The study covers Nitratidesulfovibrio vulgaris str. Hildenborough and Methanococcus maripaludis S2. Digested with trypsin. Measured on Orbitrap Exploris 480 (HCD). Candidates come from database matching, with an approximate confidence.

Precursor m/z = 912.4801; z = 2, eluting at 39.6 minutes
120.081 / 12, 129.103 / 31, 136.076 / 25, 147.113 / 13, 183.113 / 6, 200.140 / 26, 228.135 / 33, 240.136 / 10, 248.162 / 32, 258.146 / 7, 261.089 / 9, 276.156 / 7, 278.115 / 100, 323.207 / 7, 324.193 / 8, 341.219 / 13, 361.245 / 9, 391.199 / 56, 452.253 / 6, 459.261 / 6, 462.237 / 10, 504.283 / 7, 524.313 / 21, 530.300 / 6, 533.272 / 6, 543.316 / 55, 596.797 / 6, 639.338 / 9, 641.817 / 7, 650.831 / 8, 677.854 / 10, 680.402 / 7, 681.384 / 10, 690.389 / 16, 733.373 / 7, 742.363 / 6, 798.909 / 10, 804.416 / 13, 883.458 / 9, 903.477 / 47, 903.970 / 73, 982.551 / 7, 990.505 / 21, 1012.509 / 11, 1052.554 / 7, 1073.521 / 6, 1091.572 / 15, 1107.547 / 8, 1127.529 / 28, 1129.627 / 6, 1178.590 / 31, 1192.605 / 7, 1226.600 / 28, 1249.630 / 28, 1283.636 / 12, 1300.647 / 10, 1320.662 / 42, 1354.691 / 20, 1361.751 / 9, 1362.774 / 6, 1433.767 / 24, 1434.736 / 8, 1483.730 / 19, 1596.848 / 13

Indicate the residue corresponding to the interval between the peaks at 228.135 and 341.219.
Observed 113.084, residue mass 113.084, matched to leucine or isoleucine (L/I).

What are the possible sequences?
QVIEKVDEMLDYITK, 99%

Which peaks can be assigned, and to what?
903.970 [precursor-NH3++], 903.477 [precursor-H2O++], 228.135 [b2], 248.162 [y2], 129.103 [y1-H2O], 1226.600 [y10], 1127.529 [y9], 200.140 [a2], 136.076 [Imm-Y], 524.313 [y4], 1354.691 [y11], 1483.730 [y12], 1596.848 [y13], 341.219 [b3], 147.113 [y1], 1283.636 [b11-NH3], 1012.509 [y8], 677.854 [y11++], 1300.647 [b11], 798.909 [y13++], 462.237 [b8-H2O++], 240.136 [internal EK-H2O], 361.245 [y3], 639.338 [y5], 883.458 [y7], 261.089 [internal EM], 650.831 [b11++], 324.193 [b3-NH3], 258.146 [internal EK], 323.207 [b3-H2O], 680.402 [b6-NH3], 641.817 [b11-H2O++], 733.373 [y12-H2O++], 452.253 [b4-H2O], 742.363 [y12++]
Apparently also in the isolation window: YNIIAASTWNFPAVEK (2+), giving 276.156 [y2], 278.115 [b2], 391.199 [b3], 504.283 [b4], 543.316 [y5], 990.505 [y8], 1178.590 [y10], 1249.630 [y11], 1320.662 [y12]